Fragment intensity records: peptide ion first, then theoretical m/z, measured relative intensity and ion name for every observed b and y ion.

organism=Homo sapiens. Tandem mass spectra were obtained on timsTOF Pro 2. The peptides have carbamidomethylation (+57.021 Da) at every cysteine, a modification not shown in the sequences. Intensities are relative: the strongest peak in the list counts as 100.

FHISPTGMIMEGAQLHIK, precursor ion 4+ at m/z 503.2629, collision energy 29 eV
peak 436.210 / 100 = b8++, peak 740.373 / 79 = b7, peak 513.774 / 59 = y9++, peak 285.135 / 57 = b2, peak 398.219 / 55 = b3, peak 485.251 / 43 = b4, peak 397.256 / 38 = y3, peak 895.500 / 38 = y8, peak 1026.540 / 38 = y9, peak 582.303 / 19 = b5,
peak 638.398 / 19 = y5, peak 510.340 / 17 = y4, peak 766.457 / 17 = y7

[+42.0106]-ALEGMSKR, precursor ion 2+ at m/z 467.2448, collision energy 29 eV
peak 707.350 / 100 = y6, peak 578.308 / 86 = y5, peak 390.246 / 34 = y3, peak 820.435 / 21 = y7, peak 227.139 / 15 = b2, peak 303.214 / 6 = y2, peak 413.203 / 6 = b4, peak 521.286 / 6 = y4

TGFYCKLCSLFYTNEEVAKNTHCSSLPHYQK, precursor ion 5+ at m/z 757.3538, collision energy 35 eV
peak 379.171 / 100 = b6++, peak 575.294 / 91 = y4, peak 275.171 / 85 = y2, peak 438.235 / 81 = y3, peak 885.441 / 64 = y15++, peak 1122.029 / 61 = y19++, peak 835.907 / 60 = y14++, peak 560.266 / 59 = y9++, peak 785.430 / 59 = y6, peak 949.963 / 58 = y16++,
peak 1071.505 / 56 = y18++, peak 615.786 / 55 = b10++, peak 959.495 / 51 = y8, peak 870.418 / 48 = b7, peak 1230.565 / 48 = b10, peak 872.462 / 34 = y7, peak 672.346 / 32 = y5, peak 1119.525 / 32 = y9, peak 1203.561 / 32 = y20++, peak 800.388 / 31 = y13++,
peak 1277.095 / 30 = y21++, peak 1117.480 / 29 = b9, peak 306.145 / 27 = b3, peak 435.713 / 15 = b7++, peak 689.320 / 15 = b11++, peak 1670.807 / 14 = y14, peak 1014.484 / 12 = y17++

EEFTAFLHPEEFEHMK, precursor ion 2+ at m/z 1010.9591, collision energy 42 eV
peak 1046.461 / 100 = y8, peak 975.457 / 64 = b8, peak 544.255 / 63 = y4, peak 820.366 / 58 = y6, peak 1514.710 / 39 = y12, peak 1296.604 / 36 = y10, peak 1183.520 / 34 = y9, peak 278.153 / 19 = y2, peak 415.212 / 17 = y3, peak 725.314 / 17 = b6

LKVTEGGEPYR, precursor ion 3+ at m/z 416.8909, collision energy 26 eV
peak 404.185 / 100 = y7++, peak 435.235 / 78 = y3, peak 314.687 / 71 = b6++, peak 338.182 / 69 = y2, peak 341.255 / 69 = b3, peak 571.345 / 69 = b5, peak 807.363 / 58 = y7, peak 685.388 / 55 = b7, peak 1007.479 / 40 = y9, peak 564.278 / 33 = y4,
peak 678.321 / 32 = y6, peak 908.411 / 29 = y8, peak 621.299 / 14 = y5

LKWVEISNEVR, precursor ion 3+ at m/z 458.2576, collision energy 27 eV
peak 274.187 / 100 = y2, peak 517.273 / 89 = y4, peak 403.230 / 73 = y3, peak 604.305 / 71 = y5, peak 945.500 / 65 = y8, peak 656.377 / 48 = b5, peak 856.493 / 31 = b7, peak 385.234 / 26 = b6++, peak 769.461 / 26 = b6, peak 428.266 / 14 = b3,
peak 550.293 / 14 = b9++, peak 630.341 / 14 = y10++, peak 717.389 / 14 = y6

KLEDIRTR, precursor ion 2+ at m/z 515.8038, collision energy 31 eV
peak 545.352 / 100 = y4, peak 789.421 / 67 = y6, peak 432.268 / 60 = y3, peak 902.505 / 50 = y7, peak 755.441 / 41 = b6, peak 276.167 / 40 = y2, peak 371.229 / 38 = b3, peak 660.379 / 38 = y5, peak 486.256 / 35 = b4, peak 599.340 / 9 = b5

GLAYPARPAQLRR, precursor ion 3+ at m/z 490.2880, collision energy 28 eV
peak 614.357 / 100 = y10++, peak 532.825 / 92 = y9++, peak 649.876 / 82 = y11++, peak 647.873 / 74 = b12++, peak 740.453 / 56 = y6, peak 175.119 / 38 = y1